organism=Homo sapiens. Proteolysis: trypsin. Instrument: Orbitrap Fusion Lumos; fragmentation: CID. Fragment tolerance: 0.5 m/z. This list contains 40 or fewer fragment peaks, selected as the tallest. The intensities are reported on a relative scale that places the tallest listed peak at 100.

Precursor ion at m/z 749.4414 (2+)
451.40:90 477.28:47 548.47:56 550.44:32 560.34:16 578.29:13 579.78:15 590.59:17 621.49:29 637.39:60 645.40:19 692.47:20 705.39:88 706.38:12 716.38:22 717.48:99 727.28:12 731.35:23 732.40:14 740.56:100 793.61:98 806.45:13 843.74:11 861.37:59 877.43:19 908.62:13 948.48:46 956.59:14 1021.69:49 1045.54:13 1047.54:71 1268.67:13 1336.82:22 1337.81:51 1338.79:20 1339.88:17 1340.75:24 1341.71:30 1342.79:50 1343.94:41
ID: (tmtpro)-GDLDTAAVK(tmtpro) (prob. 0.99)
Elemental formula: C53[13C]14H114N12[15N]4O21; Mass error: -0.9 ppm; Share of listed intensity explained: 50%; Backbone bonds with an ion: 7 of 8; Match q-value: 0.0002; Protein match: DNA topoisomerase 2-beta (TOP2B, Q02880); Location: 1263-1271; Neutral mass: 1496.868 Da
Interpreted peaks: 740.56: p-H2O 2+, 793.61: y5, 451.40: y1, 705.39: b4, 1047.54: b8, 1021.69: y7, 477.28: b2, 948.48: b7, 550.44: y2, 621.49: y3, 692.47: y4, 877.43: b6, 908.62: y6, 806.45: b5, 706.38: b4 isotope